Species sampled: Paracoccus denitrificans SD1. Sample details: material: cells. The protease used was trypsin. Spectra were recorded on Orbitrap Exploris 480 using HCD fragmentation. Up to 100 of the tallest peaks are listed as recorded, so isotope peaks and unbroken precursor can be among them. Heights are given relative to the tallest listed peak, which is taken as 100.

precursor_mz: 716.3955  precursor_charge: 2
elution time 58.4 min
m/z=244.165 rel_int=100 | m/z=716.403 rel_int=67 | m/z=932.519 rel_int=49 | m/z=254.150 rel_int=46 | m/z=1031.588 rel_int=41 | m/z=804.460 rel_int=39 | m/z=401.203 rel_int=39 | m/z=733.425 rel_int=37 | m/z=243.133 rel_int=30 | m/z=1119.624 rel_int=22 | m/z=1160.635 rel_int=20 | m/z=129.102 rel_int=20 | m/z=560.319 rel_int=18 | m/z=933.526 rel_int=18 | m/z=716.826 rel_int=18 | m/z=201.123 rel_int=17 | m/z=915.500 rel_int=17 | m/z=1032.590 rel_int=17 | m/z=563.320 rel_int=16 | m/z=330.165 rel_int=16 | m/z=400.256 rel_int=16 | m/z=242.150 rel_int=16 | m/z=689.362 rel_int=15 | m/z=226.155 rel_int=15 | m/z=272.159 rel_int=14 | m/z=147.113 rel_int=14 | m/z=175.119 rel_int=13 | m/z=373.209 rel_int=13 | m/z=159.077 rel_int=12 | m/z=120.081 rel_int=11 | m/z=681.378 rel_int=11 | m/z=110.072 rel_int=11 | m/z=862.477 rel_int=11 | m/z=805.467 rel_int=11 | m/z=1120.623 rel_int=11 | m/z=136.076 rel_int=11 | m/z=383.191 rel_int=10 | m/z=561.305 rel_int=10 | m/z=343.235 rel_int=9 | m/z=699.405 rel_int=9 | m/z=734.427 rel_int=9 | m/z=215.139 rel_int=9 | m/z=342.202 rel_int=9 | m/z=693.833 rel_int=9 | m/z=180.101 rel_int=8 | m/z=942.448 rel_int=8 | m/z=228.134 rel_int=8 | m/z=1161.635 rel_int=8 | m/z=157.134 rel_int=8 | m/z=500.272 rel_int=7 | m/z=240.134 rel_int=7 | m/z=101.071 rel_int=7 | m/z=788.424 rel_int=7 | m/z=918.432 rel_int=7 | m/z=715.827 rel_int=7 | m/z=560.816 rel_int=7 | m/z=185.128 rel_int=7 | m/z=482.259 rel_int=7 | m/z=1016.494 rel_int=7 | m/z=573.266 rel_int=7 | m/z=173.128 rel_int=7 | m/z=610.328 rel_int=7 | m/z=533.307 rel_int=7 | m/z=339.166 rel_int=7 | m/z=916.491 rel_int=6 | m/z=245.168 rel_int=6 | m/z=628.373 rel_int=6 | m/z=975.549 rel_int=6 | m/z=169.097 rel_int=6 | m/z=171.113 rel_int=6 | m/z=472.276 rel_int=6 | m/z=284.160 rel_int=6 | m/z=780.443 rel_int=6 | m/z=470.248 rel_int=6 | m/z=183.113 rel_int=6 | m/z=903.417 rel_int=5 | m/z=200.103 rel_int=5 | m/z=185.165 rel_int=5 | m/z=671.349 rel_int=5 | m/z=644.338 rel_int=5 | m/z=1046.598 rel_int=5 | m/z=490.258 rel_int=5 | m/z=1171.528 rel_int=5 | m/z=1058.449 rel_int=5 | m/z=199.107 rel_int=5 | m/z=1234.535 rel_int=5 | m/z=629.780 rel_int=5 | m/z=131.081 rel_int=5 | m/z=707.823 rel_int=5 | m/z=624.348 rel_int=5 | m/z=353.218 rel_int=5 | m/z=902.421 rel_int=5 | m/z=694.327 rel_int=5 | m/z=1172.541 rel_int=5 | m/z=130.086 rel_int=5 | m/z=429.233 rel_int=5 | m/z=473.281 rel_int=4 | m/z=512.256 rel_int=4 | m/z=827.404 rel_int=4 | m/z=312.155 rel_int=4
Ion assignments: y1 (147.11), y2 (244.17), y3 (343.24), y4 (400.26), y5 (563.32), y7 (733.43), y8 (804.46), y9 (932.52), y10 (1031.59), y11 (1160.64), b2 (159.08), b3 (272.16), b4 (401.20), b5 (500.27), y1-H2O (129.10), y1-NH3 (130.09), y2-H2O (226.16), y9-NH3 (915.50), b3-H2O (254.15), b4-H2O (383.19), b5-H2O (482.26), a2 (131.08), a4 (373.21), a5 (472.28), int GL (171.11), int SL-CO (173.13), int SL-H2O (183.11), int QA (200.10), int SL (201.12), int LE-CO (215.14), int VQ (228.13), int AGL (242.15), int LE (243.13), int SLE-H2O (312.16), int SLE (330.17), int LEV (342.20), int SLEV (429.23), immonium Q (101.07), immonium Y (136.08), y2+i (245.17), y7+i (734.43), y8+i (805.47), y9+i (933.53), y10+i (1032.59), y11+i (1161.64)
Top hit: ASLEVQAGLYGVPK [99%]
Error: -0.3 ppm
Intensity explained: 62%
Backbone bonds with an ion: 11 of 13
Protein: ABC transporter related protein (Pden_1855, A1B358)
Organism: Paracoccus denitrificans
Observed mass: 1430.776 Da